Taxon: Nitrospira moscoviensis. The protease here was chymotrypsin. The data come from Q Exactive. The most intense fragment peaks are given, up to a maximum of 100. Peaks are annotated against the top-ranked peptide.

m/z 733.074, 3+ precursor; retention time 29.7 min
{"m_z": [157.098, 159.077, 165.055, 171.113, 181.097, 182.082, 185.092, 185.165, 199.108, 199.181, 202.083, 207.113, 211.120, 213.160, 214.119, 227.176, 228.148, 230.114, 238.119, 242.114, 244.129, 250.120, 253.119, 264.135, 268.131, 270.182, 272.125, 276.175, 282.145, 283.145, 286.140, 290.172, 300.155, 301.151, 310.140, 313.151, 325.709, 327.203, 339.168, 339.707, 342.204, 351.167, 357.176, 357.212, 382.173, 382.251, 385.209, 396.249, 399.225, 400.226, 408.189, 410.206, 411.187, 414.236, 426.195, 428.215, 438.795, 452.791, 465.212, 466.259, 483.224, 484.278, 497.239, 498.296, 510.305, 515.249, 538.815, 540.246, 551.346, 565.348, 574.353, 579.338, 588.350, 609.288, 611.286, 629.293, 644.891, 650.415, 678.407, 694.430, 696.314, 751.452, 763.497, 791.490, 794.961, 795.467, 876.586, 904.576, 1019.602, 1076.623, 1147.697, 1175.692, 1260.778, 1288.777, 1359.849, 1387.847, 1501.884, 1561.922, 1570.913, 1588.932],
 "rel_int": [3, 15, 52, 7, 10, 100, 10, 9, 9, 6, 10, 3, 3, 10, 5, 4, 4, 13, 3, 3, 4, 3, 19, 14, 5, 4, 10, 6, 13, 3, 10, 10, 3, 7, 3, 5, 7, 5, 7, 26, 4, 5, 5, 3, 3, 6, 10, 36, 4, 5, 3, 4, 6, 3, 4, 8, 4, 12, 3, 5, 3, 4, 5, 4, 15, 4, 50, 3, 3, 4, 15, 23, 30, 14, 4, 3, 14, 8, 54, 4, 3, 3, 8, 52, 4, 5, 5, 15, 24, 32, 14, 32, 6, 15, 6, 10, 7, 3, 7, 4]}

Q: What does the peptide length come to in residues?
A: Peptide length = 21 residues.

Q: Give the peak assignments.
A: 182.082 -> y1; 253.119 -> y2; 310.140 -> y3; 411.187 -> y4; 609.288 -> y6; 228.148 -> b2; 579.338 -> b5; 290.172 -> b5²⁺; 678.407 -> b6; 339.707 -> b6²⁺; 791.490 -> b7; 396.249 -> b7²⁺; 904.576 -> b8; 452.791 -> b8²⁺; 1019.602 -> b9; 510.305 -> b9²⁺; 1076.623 -> b10; 538.815 -> b10²⁺; 1175.692 -> b11; 588.350 -> b11²⁺; 1288.777 -> b12; 644.891 -> b12²⁺; 1387.847 -> b13; 694.430 -> b13²⁺; 1501.884 -> b14; 751.452 -> b14²⁺; 1588.932 -> b15; 794.961 -> b15²⁺; 211.120 -> b2-NH3; 1570.913 -> b15-H2O; 551.346 -> a5; 650.415 -> a6; 763.497 -> a7; 876.586 -> a8; 1147.697 -> a11; 1260.778 -> a12; 1359.849 -> a13; 157.098 -> internal GV; 159.077 -> internal TG; 171.113 -> internal PT-CO; 181.097 -> internal PT-H2O; 185.092 -> internal SP; 185.165 -> internal LV-CO; 199.108 -> internal PT; 199.181 -> internal LI-CO; 202.083 -> internal NS; 213.160 -> internal LV; 214.119 -> internal VN; 227.176 -> internal LI; 230.114 -> internal TGA; 270.182 -> internal GVI; 272.125 -> internal DGV; 282.145 -> internal PTT-H2O; 286.140 -> internal IDG; 300.155 -> internal PTT; 301.151 -> internal VNS; 327.203 -> internal IVN; 342.204 -> internal LID; 357.176 -> internal PTTG; 385.209 -> internal IDGV; 399.225 -> internal LIDG; 414.236 -> internal IVNS; 428.215 -> internal PTTGA; 795.467 -> b15²⁺ M+1

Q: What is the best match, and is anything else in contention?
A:
  ARHTLVLIDGVIVNSPTTGAY (high)